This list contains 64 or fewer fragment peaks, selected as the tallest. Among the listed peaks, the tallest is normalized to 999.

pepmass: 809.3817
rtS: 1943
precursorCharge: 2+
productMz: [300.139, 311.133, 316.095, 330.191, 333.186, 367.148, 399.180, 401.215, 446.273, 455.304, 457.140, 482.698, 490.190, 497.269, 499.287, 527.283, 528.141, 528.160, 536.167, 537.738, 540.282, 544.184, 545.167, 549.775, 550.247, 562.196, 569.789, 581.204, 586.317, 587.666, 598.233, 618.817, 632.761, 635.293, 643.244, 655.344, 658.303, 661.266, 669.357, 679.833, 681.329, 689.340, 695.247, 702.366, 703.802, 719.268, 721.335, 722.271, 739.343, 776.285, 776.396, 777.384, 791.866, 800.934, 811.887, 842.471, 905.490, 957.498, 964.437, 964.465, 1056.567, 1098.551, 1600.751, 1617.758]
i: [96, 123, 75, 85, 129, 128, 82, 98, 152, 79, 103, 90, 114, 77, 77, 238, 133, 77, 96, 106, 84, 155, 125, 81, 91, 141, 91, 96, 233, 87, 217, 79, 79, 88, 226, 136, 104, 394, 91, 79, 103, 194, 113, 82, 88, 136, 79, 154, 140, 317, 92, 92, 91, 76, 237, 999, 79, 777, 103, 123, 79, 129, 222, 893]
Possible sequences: {"EM(+15.99)GNNVDPDAILASR": "90%"}
Modifications: oxidation on M2
Calculated mass: 1616.7464 Da
Error: +1.5 ppm
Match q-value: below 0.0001
Precursor neutral mass: 1616.749 Da
Assignments: 333.19 is y(3), 446.27 is y(4), 842.47 is y(8), 957.50 is y(9), 1056.57 is y(10), 562.20 is b(5), 661.27 is b(6), 776.29 is b(7), 316.10 is b(3)-H2O, 544.18 is b(5)-H2O, 545.17 is b(5)-NH3, 643.24 is b(6)-H2O, 777.38 is precursor-CH4SO^2, 1617.76 is precursor

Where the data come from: The sample under study is from Brucella abortus. Cells lysed with DDM buffer and sonicated; avidin blocking; MpcA-StrepTag affinity purification on MagStrep XT beads; FASP tryptic digestion; LC-MS/MS on a timsTOF Pro. The peptides result from digestion with trypsin. Instrument used: timsTOF Pro.